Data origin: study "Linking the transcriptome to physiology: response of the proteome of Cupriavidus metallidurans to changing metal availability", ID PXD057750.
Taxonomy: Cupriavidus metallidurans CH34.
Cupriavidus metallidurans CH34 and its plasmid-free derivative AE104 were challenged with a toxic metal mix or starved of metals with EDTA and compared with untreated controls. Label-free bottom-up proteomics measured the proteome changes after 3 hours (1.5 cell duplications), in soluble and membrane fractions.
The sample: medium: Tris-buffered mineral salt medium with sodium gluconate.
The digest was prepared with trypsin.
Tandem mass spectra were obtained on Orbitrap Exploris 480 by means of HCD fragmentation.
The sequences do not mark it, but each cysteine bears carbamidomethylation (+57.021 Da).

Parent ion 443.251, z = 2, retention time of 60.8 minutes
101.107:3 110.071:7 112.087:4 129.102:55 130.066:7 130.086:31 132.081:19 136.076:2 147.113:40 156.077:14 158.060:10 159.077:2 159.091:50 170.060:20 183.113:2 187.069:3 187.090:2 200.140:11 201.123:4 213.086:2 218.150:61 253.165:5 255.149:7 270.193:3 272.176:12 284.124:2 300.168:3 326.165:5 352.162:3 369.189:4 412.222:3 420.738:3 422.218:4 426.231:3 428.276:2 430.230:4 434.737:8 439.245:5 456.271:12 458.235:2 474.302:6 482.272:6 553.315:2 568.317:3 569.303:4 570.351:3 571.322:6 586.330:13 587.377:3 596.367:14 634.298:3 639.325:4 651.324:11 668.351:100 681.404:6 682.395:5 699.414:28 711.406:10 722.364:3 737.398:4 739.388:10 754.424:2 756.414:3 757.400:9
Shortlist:
  WLRPDAK (almost certain)
Molecular formula: C41H64N12O10; Calculated mass: 884.4868 Da; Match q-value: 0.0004; Source protein: S-adenosylmethionine synthase (metK, Q1LS34); Location: 163-169; Organism: Cupriavidus metallidurans; Measured neutral mass: 884.487 Da; Termini: one end was not made by the enzyme; Residues the ladder does not order: P4-D5
Explained peaks:
| m/z | ion |
|---|---|
| 668.351 | b5 |
| 218.150 | y2 |
| 129.102 | y1-H2O |
| 159.091 | Imm-W |
| 147.113 | y1 |
| 130.086 | y1-NH3 |
| 699.414 | y6 |
| 586.330 | y5 |
| 272.176 | a2 |
| 456.271 | b3 |
| 651.324 | b5-NH3 |
| 200.140 | y2-H2O |
| 739.388 | b6 |
| 434.737 | prec-NH3++ |
| 681.404 | y6-H2O |
| 482.272 | internal LRPD |
| 326.165 | b5-NH3++ |
| 439.245 | b3-NH3 |
| 201.123 | y2-NH3 |
| 430.230 | y4 |
| 569.303 | y5-NH3 |
| 369.189 | internal RPD |
| 112.087 | Imm-R-NH3 |
| 300.168 | b2 |
| 101.107 | Imm-K |
| 568.317 | y5-H2O |
| 270.193 | internal LR |
| 412.222 | y4-H2O |
| 722.364 | b6-NH3 |
| 213.086 | internal PD |
| 284.124 | internal PDA |
| 428.276 | a3 |